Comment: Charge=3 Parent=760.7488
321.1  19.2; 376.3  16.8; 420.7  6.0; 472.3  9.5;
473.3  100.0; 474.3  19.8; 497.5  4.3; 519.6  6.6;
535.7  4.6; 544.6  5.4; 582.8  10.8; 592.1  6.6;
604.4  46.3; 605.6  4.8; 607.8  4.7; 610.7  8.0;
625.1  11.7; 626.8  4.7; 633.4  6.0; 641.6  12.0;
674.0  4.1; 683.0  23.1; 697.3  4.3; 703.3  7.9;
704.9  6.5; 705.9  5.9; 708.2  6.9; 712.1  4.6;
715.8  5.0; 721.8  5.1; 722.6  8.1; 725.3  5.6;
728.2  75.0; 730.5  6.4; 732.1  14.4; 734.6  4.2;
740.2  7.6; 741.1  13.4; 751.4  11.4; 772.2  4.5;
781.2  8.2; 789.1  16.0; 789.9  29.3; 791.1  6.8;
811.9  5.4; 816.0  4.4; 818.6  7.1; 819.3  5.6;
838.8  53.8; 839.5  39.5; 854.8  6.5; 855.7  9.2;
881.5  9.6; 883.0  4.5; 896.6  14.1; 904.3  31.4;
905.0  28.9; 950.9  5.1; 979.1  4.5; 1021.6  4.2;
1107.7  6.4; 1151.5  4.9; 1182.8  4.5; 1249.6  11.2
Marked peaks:
* 376.3 = y1
* 473.3 = y2
* 474.3 = y2 isotope
* 582.8 = b10-H2O^2+
* 604.4 = y3
* 607.8 = y9-H3PO4^2+
* 683.0 = b12-H3PO4^2+
* 703.3 = y4
* 728.2 = precursor-H3PO4^3+
* 732.1 = b12^2+
* 789.9 = b14-H3PO4^2+ or b13^2+
* 818.6 = y5
* 838.8 = b14^2+
* 855.7 = b15-H3PO4^2+
* 881.5 = b7
* 896.6 = y14-H2O^2+
* 904.3 = b15^2+ or b16-H3PO4^2+
* 1182.8 = b10
Leading candidate: [+229.1629]-GPSPSLLSTIS[+79.9663]LDVMPK[+229.1629] - likely; [+229.1629]-GPSPSLLST[+79.9663]ISLDVMPK[+229.1629] - long shot; [+229.1629]-GPSPSLLS[+79.9663]TISLDVMPK[+229.1629] - long shot
Protein: Microtubule-associated serine/threonine-protein kinase 3 (Mast3, Q3U214)
Position in protein: 793-809
Species: Mus musculus
Measured neutral mass: 2279.225 Da

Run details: Organism: Mus musculus. Recorded for this sample: material: striatum; treatment: L-DOPA; extract: phosphopeptide enrichment (Fe-NTA). The protease here was trypsin. Instrument used: Orbitrap Fusion. Fragmentation used: CID. Fragments were measured at unit resolution, so match them within 0.5 m/z.